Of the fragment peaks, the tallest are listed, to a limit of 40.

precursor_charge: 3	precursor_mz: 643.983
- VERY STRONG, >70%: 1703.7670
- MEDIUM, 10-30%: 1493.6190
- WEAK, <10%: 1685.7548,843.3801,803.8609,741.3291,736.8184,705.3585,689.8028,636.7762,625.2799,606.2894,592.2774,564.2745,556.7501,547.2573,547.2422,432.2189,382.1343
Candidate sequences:
* LLPIDEHIEEGHDAEGR (0.99)
Chemical formula: C82H128N24O30; Monoisotopic mass: 1928.9228 Da; Backbone bonds with an ion: 10 of 16; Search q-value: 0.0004; Observed mass: 1928.927 Da; Order not shown by the fragments: I8-E10, G11-H12, A14-R17
Peak labels: 382.1343 -> int DEH, 432.2189 -> y4, 547.2422 -> y5, 556.7501 -> y10++, 606.2894 -> y16+++, 625.2799 -> y11++, 689.8028 -> y12++, 705.3585 -> int PIDEHI, 741.3291 -> y7, 803.8609 -> y14++, 843.3801 -> y15-H2O++, 1493.6190 -> y13, 1685.7548 -> y15-H2O, 1703.7670 -> y15

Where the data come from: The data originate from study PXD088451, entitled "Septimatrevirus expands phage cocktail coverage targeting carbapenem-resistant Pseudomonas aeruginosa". Proteins were digested with trypsin. The spectra were recorded on timsTOF HT.